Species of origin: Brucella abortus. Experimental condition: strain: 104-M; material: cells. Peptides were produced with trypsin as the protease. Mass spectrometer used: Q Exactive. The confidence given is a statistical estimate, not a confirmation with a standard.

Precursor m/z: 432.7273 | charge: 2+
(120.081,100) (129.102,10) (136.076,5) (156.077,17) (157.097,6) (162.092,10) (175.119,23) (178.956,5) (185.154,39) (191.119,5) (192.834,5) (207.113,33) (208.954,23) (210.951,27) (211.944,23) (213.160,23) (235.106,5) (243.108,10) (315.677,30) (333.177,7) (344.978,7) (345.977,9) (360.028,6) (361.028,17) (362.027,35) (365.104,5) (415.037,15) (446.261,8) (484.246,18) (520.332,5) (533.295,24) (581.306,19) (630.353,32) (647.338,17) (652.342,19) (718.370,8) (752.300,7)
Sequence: FSPSLADK, 0.98
Calculated monoisotopic mass: 863.4389 Da
Precursor error: +1.3 ppm
Share of listed intensity explained: 38%
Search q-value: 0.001
Organism: Brucella abortus
Order not fixed by the main ion series: F1-S2, A6-K8
Peak identities:
(120.081,100)[imm. F] (129.102,10)[y1-H2O+] (136.076,5)[unassigned] (156.077,17)[unassigned] (157.097,6)[unassigned] (162.092,10)[unassigned] (175.119,23)[unassigned] (178.956,5)[unassigned] (185.154,39)[unassigned] (191.119,5)[unassigned] (192.834,5)[unassigned] (207.113,33)[a2+] (208.954,23)[unassigned] (210.951,27)[unassigned] (211.944,23)[unassigned] (213.160,23)[unassigned] (235.106,5)[b2+] (243.108,10)[unassigned] (315.677,30)[y6++] (333.177,7)[y3+] (344.978,7)[unassigned] (345.977,9)[unassigned] (360.028,6)[unassigned] (361.028,17)[unassigned] (362.027,35)[unassigned] (365.104,5)[unassigned] (415.037,15)[unassigned] (446.261,8)[y4+] (484.246,18)[unassigned] (520.332,5)[unassigned] (533.295,24)[y5+] (581.306,19)[unassigned] (630.353,32)[y6+] (647.338,17)[unassigned] (652.342,19)[unassigned] (718.370,8)[unassigned] (752.300,7)[unassigned]